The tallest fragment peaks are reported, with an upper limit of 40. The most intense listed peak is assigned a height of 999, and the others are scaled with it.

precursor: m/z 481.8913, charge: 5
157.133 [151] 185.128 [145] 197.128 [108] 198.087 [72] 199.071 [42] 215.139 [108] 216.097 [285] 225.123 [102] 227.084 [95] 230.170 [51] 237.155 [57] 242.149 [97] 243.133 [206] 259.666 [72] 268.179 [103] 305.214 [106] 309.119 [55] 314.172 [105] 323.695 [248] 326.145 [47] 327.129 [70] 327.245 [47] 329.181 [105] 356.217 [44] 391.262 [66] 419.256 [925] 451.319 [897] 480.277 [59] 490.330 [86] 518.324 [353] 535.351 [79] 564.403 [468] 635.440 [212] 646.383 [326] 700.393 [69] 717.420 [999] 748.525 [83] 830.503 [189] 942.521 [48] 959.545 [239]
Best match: [TMTpro]-NVQALEIELQSQLALK[TMTpro] [0.99]
Modifications: a TMTpro tag on the N-terminus and a TMTpro tag on K16; Chemical formula: C95[13C]14H187N23[15N]4O32; Matched intensity: 85%; Cleavages seen: 10 of 15; Protein: Keratin, type I cytoskeletal 10 (KRT10, P13645); Position in protein: 371-386; Protein's organism: Homo sapiens; Measured neutral mass: 2404.420 Da; Residues whose order the peaks leave open: I7-Q12
Matched peaks: {"451.32": "y1", "564.40": "y2", "635.44": "y3", "748.53": "y4", "419.26": "b1", "518.32": "b2", "646.38": "b3", "717.42": "b4", "830.50": "b5", "959.55": "b6", "700.39": "b4-NH3", "942.52": "b6-NH3", "391.26": "a1", "490.33": "a2", "157.13": "internal AL-CO", "185.13": "internal AL", "198.09": "internal QS-H2O", "215.14": "internal LE-CO", "216.10": "internal QS", "225.12": "internal LE-H2O", "242.15": "internal LQ", "243.13": "internal LE", "314.17": "internal ALE", "329.18": "internal LQS", "356.22": "internal LEI", "305.21": "intact tag"}

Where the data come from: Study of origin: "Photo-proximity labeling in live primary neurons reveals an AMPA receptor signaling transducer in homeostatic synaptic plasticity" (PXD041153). Material from Rattus norvegicus was analysed. The sample: material: primary neurons. Digested with trypsin. Instrument of acquisition: Orbitrap Exploris 480. Fragments with a clear isotope pattern were recalculated as singly charged ions.